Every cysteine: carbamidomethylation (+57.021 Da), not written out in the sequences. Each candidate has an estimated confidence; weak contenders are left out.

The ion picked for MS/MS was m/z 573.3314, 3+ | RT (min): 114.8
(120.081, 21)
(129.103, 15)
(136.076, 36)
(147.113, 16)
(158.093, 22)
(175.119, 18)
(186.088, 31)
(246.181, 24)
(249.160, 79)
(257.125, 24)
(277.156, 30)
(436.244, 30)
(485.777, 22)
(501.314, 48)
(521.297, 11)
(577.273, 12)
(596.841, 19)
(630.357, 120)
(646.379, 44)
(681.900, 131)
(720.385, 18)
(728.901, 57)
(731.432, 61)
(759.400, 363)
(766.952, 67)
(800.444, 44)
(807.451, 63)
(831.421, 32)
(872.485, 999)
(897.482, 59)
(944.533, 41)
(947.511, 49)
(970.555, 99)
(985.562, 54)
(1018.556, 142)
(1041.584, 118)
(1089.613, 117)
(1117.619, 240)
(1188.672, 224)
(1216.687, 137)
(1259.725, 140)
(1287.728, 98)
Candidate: NAAVAVYRPVNAFVVK (prob. 0.99)
Modifications: none; Precursor mass error: +2.8 ppm; Intensity explained: 16%; Cleavages seen: 8 of 15; Species: Toxoplasma gondii; Precursor neutral mass: 1716.972 Da
Identified fragments:
120.081 → F immonium
129.103 → y1-H2O
136.076 → Y immonium
147.113 → y1
158.093 → a2
186.088 → b2
246.181 → y2
257.125 → b3
521.297 → b10²⁺
596.841 → y10²⁺
646.379 → y11²⁺
681.900 → y12²⁺
731.432 → y13²⁺
766.952 → y14²⁺
1041.584 → b10

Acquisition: Species listed for the study: Homo sapiens and Toxoplasma gondii RH. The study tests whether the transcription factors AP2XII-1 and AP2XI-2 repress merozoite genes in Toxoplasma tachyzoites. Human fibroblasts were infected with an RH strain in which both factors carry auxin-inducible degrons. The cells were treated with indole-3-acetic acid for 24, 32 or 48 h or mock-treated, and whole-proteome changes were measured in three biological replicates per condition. Conditions of this sample: strain: RH AP2XII-1 mAID / AP2XI-2 mAID; material: infected human foreskin fibroblast cells; genotype: AP2XII-1 and AP2XI-2 conditional double knockdown (auxin-inducible degron); treatment: indole-3-acetic acid (AP2 depletion); time: 48 h; medium: DMEM with 10% fetal bovine serum. The digestion used trypsin. The instrument in this experiment was Q Exactive HF.